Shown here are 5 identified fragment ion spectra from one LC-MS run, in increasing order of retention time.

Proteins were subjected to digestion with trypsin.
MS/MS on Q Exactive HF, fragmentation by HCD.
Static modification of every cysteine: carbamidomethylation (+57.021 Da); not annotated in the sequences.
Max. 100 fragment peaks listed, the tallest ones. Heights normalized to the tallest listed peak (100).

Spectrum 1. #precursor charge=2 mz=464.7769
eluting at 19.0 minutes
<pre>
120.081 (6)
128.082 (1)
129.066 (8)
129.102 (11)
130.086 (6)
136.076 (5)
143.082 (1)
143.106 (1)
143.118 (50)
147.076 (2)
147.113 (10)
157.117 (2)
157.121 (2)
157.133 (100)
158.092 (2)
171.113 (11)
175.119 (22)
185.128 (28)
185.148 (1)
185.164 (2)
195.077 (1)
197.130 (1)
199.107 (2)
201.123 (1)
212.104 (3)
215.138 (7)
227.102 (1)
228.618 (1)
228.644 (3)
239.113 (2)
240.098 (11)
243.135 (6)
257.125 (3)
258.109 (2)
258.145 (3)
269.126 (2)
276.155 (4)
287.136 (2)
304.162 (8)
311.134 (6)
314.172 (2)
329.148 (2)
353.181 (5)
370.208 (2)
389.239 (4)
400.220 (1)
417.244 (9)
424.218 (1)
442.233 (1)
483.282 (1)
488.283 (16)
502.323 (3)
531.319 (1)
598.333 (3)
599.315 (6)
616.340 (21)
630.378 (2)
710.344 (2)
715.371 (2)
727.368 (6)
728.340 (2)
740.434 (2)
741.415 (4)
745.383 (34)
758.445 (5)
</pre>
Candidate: AVQQILEK [0.95]
Formula: C41H73N11O13
Monoisotopic mass: 927.5389 Da
Mass error: +0.3 ppm
Share of listed intensity explained: 24%
Stretches of unproven order: A1-V2
Peaks accounted for: 147.113 y1, 276.155 y2, 389.239 y3, 502.323 y4, 630.378 y5, 758.445 y6, 171.113 b2, 129.102 y1-H2O, 130.086 y1-NH3, 258.145 y2-H2O, 740.434 y6-H2O, 741.415 y6-NH3, 143.118 a2, 370.208 QQI internal
Another precursor seems to contribute: ALEQALER, charge 2, m/z 465.26; its peaks: 175.119 y1, 185.128 b2, 304.162 y2, 314.172 b3, 417.244 y3, 488.283 y4, 616.340 y5, 745.383 y6

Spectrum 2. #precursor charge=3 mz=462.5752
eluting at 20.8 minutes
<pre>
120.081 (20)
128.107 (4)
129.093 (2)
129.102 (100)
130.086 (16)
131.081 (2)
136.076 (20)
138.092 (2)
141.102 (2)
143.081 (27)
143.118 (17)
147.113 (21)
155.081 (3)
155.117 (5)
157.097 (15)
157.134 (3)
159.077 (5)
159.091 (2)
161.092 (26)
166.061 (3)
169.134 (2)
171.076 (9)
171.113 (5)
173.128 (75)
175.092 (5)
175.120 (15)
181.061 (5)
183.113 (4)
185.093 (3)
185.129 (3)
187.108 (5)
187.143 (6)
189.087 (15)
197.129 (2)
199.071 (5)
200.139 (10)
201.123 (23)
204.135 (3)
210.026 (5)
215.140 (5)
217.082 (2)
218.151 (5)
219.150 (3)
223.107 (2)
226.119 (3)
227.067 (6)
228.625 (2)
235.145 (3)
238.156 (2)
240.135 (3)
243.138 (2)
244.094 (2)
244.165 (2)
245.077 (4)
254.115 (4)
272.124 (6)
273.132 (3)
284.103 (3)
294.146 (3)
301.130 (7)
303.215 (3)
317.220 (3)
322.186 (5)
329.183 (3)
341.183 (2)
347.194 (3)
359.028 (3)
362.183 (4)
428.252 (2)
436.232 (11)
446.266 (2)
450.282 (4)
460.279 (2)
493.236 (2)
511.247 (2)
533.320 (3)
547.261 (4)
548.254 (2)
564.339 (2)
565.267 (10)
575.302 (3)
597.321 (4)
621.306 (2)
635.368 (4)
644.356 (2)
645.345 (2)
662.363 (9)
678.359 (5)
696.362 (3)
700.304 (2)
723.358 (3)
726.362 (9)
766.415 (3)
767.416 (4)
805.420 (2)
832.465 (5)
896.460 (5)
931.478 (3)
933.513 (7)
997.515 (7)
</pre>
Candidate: STTVTGIEM[+15.9949]FRK [0.99]
Formula: C59H100N16O20S
Monoisotopic mass: 1384.7021 Da
Mass error: +1.2 ppm
Share of listed intensity explained: 38%
Stretches of unproven order: S1-T2, T3-V4
Peaks accounted for: 147.113 y1, 303.215 y2, 450.282 y3, 597.321 y4, 726.362 y5, 896.460 y7, 997.515 y8, 189.087 b2, 547.261 b6, 129.102 y1-H2O, 130.086 y1-NH3, 533.320 y4-CH4SO, 662.363 y5-CH4SO, 832.465 y7-CH4SO, 933.513 y8-CH4SO, 171.076 b2-H2O, 272.124 b3-H2O, 161.092 a2, 120.081 immonium F

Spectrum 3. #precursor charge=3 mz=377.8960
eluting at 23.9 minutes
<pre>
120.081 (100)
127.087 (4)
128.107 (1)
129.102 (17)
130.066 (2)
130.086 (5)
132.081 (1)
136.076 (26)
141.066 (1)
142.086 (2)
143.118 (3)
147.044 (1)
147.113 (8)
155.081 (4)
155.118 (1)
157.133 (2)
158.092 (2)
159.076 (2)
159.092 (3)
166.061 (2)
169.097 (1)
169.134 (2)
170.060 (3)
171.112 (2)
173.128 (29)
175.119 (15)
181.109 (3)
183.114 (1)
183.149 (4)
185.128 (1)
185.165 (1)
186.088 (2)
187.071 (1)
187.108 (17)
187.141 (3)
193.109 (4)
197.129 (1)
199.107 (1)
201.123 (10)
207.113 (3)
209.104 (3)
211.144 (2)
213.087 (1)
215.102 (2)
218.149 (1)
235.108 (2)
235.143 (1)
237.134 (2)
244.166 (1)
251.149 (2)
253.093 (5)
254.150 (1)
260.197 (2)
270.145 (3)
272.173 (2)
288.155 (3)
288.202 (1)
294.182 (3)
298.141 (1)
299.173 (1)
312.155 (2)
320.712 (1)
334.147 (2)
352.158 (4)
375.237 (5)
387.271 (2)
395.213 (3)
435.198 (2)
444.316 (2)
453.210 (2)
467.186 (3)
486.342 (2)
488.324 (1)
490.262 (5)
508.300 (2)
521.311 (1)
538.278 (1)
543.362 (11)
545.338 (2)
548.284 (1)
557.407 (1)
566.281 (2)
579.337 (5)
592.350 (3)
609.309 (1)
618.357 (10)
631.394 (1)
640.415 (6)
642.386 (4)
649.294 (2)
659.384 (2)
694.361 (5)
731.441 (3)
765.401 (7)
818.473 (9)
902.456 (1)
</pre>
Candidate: ISLSIKDTVR [0.98]
Formula: C49H90N14O16
Monoisotopic mass: 1130.6659 Da
Mass error: +0.2 ppm
Share of listed intensity explained: 20%
Stretches of unproven order: I1-S2, T8-V9
Peaks accounted for: 175.119 y1, 375.237 y3, 490.262 y4, 618.357 y5, 731.441 y6, 818.473 y7, 201.123 b2, 158.092 y1-NH3, 183.114 b2-H2O, 173.128 a2

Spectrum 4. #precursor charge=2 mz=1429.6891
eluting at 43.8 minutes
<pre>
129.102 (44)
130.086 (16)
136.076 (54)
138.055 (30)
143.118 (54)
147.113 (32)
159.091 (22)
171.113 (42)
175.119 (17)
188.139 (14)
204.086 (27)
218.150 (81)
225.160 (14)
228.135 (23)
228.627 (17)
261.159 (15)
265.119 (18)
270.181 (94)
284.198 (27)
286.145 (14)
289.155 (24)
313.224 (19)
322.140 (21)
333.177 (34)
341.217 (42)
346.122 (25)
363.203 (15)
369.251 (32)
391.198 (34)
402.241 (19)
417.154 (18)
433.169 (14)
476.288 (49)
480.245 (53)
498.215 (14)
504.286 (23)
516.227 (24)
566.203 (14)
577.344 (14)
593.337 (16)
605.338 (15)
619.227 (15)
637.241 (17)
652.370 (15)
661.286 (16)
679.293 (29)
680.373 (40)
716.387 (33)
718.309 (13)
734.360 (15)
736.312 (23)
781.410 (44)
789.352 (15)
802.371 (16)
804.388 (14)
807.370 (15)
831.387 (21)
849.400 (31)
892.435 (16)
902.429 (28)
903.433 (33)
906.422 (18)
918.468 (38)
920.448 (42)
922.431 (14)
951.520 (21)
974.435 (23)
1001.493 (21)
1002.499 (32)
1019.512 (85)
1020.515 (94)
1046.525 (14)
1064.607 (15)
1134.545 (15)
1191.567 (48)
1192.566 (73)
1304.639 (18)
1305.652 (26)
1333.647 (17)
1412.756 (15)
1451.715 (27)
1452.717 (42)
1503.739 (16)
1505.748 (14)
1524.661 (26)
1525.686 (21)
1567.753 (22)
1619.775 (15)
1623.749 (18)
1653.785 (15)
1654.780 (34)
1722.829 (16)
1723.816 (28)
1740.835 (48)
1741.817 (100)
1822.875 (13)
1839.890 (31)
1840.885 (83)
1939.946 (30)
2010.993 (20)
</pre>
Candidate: GILGYTEDAVVSSDFLGDTHTSIFDAK [0.99]
Formula: C127H192N30O45
Monoisotopic mass: 2857.3658 Da
Mass error: -0.7 ppm
Share of listed intensity explained: 53%
Stretches of unproven order: G1-I2, S13-D14
Peaks accounted for: 147.113 y1, 218.150 y2, 333.177 y3, 480.245 y4, 593.337 y5, 680.373 y6, 781.410 y7, 918.468 y8, 1134.545 y10, 1191.567 y11, 1304.639 y12, 1451.715 y13, 1653.785 y15, 1740.835 y16, 171.113 b2, 284.198 b3, 341.217 b4, 504.286 b5, 605.338 b6, 734.360 b7, 849.400 b8, 920.448 b9, 1019.512 b10, 1839.890 b18, 129.102 y1-H2O, 130.086 y1-NH3, 1002.499 y9-NH3, 1722.829 y16-H2O, 1822.875 y17-NH3, 831.387 b8-H2O, 902.429 b9-H2O, 1001.493 b10-H2O, 143.118 a2, 313.224 a4, 476.288 a5, 270.181 AVV internal, 322.140 GYT internal, 346.122 TED internal, 136.076 immonium Y, 1020.515 b10 isotope, 1305.652 y12 isotope, 1452.717 y13 isotope

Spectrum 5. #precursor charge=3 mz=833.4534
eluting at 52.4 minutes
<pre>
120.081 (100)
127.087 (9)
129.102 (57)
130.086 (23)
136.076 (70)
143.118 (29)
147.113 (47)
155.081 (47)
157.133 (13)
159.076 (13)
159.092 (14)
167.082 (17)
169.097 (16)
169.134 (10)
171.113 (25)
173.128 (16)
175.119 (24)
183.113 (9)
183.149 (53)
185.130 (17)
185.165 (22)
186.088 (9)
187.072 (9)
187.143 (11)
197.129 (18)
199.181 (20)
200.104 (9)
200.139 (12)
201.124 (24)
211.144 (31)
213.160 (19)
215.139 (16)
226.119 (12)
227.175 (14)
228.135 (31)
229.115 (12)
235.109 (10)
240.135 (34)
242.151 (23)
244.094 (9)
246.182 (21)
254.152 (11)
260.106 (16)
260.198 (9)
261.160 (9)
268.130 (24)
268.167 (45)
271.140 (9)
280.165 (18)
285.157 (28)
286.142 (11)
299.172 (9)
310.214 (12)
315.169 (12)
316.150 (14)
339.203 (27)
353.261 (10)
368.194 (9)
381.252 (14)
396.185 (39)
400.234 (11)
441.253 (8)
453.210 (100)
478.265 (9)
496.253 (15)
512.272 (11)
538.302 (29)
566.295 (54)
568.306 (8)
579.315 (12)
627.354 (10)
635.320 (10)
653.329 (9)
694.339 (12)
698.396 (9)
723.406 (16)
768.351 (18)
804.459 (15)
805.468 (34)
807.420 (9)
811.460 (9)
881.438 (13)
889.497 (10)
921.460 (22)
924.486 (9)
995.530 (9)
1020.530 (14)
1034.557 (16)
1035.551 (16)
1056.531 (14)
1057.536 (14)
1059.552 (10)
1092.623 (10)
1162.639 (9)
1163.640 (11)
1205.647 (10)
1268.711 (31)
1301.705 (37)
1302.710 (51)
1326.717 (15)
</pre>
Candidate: QGVQGISDLITVPGVINLDFADVK [0.90]
Formula: C112H184N28O36
Monoisotopic mass: 2497.3428 Da
Mass error: -1.8 ppm
Share of listed intensity explained: 33%
Stretches of unproven order: Q1-G2, Q4-V15, F20-D22
Peaks accounted for: 147.113 y1, 246.182 y2, 579.315 y5, 694.339 y6, 807.420 y7, 921.460 y8, 1034.557 y9, 186.088 b2, 285.157 b3, 129.102 y1-H2O, 130.086 y1-NH3, 268.130 b3-NH3, 396.185 b4-NH3, 453.210 b5-NH3, 566.295 b6-NH3, 653.329 b7-NH3, 768.351 b8-NH3, 881.438 b9-NH3, 254.152 VPG internal, 286.142 ADV internal, 299.172 QGI internal, 316.150 ISD internal, 120.081 immonium F, 1035.551 y9 isotope